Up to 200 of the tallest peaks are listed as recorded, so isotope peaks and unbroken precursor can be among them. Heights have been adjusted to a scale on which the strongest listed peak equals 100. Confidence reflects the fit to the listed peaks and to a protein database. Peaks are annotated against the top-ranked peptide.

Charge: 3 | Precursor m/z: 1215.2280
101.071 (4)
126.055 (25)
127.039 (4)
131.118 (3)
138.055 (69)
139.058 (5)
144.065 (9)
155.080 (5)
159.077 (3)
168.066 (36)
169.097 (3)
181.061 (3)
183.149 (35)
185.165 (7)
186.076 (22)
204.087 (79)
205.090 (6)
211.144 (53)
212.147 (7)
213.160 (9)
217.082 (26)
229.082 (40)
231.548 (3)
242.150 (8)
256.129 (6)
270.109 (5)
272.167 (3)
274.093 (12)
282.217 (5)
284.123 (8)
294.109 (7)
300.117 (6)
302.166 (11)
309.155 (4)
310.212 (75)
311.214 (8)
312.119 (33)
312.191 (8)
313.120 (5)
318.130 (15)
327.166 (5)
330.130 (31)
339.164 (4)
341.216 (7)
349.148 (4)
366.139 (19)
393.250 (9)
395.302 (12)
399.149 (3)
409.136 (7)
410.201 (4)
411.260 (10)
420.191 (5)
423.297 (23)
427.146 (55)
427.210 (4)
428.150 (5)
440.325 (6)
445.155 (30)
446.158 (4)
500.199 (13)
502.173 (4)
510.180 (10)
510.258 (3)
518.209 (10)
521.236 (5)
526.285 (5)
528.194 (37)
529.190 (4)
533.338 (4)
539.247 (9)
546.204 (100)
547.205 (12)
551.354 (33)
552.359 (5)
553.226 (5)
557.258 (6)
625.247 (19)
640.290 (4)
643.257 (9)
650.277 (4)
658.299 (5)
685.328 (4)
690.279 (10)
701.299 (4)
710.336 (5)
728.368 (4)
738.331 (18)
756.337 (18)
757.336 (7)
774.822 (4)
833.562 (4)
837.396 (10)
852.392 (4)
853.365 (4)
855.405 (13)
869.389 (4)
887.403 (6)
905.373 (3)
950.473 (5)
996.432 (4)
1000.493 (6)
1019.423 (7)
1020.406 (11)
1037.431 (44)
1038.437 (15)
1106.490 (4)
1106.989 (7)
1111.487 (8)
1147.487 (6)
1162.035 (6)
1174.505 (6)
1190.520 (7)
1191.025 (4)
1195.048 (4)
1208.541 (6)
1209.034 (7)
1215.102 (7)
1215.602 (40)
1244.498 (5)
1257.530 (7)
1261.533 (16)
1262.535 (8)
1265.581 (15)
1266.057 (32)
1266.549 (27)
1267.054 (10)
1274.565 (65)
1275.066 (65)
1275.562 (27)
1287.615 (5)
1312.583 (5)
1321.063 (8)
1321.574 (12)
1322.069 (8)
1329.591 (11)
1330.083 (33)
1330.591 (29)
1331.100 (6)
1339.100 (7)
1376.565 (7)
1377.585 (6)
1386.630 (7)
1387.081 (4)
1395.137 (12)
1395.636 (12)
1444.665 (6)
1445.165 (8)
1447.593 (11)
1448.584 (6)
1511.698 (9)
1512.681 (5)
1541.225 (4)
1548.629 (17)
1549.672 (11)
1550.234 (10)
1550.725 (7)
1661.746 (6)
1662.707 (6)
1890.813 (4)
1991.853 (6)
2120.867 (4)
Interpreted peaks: {"553.23": "y5", "690.28": "y6 +H", "1037.43": "y9 +PSY", "1174.51": "y10 +H", "1261.53": "y11 +S", "1376.57": "y12 +D", "1447.59": "y13 +A", "1548.63": "y14 +T", "774.82": "y14^2", "1661.75": "y15 +L", "1890.81": "y17 +TQ", "1991.85": "y18 +T", "996.43": "y18^2", "1111.49": "y20^2 +TE", "1190.52": "y22^2 +SA", "1274.57": "y24^2 +PA", "1395.14": "y26^2 +IQ", "1444.67": "y27^2 +V", "229.08": "b2 +(fo)-EA", "330.13": "b3 +T", "445.16": "b4 +D", "546.20": "b5 +T", "643.26": "b6 +P", "756.34": "b7 +I", "855.41": "b8 +V", "1019.42": "y9-H2O", "1020.41": "y9-NH3", "1244.50": "y11-NH3", "1265.58": "y24-H2O^2", "1266.06": "y24-NH3^2", "1329.59": "y25-H2O^2", "1330.08": "y25-NH3^2", "1386.63": "y26-NH3^2", "1541.23": "y29-NH3^2", "312.12": "b3-H2O", "427.15": "b4-H2O", "528.19": "b5-H2O", "625.25": "b6-H2O", "738.33": "b7-H2O", "837.40": "b8-H2O", "950.47": "b9-H2O", "518.21": "a5", "159.08": "internal AS", "169.10": "internal PA", "183.15": "internal PI-CO", "185.17": "internal IV-CO", "211.14": "internal PI", "213.16": "internal IV", "217.08": "internal TD", "242.15": "internal IQ", "256.13": "internal PAS", "300.12": "internal TDT-H2O", "310.21": "internal PIV", "312.19": "internal TPI", "318.13": "internal TDT", "327.17": "internal PASA", "341.22": "internal VIQ", "411.26": "internal TPIV", "423.30": "internal PIVI", "551.35": "internal PIVIQ", "557.26": "internal PASATE", "101.07": "immonium Q", "212.15": "internal PI 13C", "311.21": "internal PIV 13C", "313.12": "b3-H2O 13C", "428.15": "b4-H2O 13C", "446.16": "b4 13C", "547.21": "b5 13C", "552.36": "internal PIVIQ 13C", "757.34": "b7 13C", "1038.44": "y9 13C", "1191.03": "y22^2 13C", "1262.54": "y11 13C", "1266.55": "y24-NH3^2 13C", "1267.05": "y24-NH3^2 13C2", "1275.07": "y24^2 13C", "1275.56": "y24^2 13C2", "1330.59": "y25-NH3^2 13C", "1331.10": "y25-NH3^2 13C2", "1395.64": "y26^2 13C", "1445.17": "y27^2 13C", "1448.58": "y13 13C"}
Potential peptides:
* (fo)-EATDTPIVIQPASATETTQLTADSHPSYHTDGFN - 90%
Mods: formylation on the N-terminus
Calculated mass: 3642.6598 Da
Precursor error: +0.7 ppm
Backbone bonds with an ion: 21 of 33
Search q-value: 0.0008
Protein's organism: Mus musculus
Measured neutral mass: 3642.662 Da

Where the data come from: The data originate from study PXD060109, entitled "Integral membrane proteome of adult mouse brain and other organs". Species sampled: Mus musculus. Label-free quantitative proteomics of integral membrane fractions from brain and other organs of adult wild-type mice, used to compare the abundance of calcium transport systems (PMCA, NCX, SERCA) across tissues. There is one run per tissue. Sample conditions: genotype: wild type; material: forebrain; extract: integral membrane fraction (carbonate-extracted); time: adult. The digesting enzyme was trypsin.